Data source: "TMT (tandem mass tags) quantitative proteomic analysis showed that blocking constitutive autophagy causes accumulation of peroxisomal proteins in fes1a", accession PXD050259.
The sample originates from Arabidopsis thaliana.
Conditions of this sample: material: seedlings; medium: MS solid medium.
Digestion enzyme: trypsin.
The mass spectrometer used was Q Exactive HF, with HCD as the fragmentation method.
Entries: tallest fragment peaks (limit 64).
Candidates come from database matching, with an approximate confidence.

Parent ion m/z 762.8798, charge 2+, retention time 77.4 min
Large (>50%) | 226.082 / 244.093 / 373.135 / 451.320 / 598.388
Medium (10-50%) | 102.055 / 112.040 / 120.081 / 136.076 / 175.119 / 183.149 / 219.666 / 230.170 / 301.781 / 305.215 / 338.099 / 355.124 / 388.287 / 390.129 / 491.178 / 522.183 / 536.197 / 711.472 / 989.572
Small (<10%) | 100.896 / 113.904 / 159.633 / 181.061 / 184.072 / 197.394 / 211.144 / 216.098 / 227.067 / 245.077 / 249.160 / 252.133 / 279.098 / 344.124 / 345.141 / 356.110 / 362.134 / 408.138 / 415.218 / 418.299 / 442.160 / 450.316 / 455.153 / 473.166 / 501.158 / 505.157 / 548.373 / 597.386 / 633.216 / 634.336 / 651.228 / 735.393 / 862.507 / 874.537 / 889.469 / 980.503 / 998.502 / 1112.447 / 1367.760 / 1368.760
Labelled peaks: 102.055 a1, 120.081 immonium F, 136.076 immonium Y, 216.098 a2, 226.082 b2-18, 227.067 b2-17, 244.093 b2, 279.098 int(YD), 305.215 cleaved tag, 345.141 a3, 355.124 b3-18, 356.110 b3-17, 373.135 b3, 390.129 int(EYD-18), 408.138 int(EYD), 442.160 int(YDY), 451.320 y1, 522.183 int(NEYD), 536.197 b4, 598.388 y2, 633.216 b5-18, 651.228 b5, 711.472 y3, 874.537 y4, 989.572 y5
Call: (ac)-SNEYDYLFK(tmtpro)
How sure: high
Cleavages seen: 7 of 8
From protein: Ras-related protein RABD1 (RABD1, Q9ZRE2)
Species: Arabidopsis thaliana
Measured neutral mass: 1523.745 Da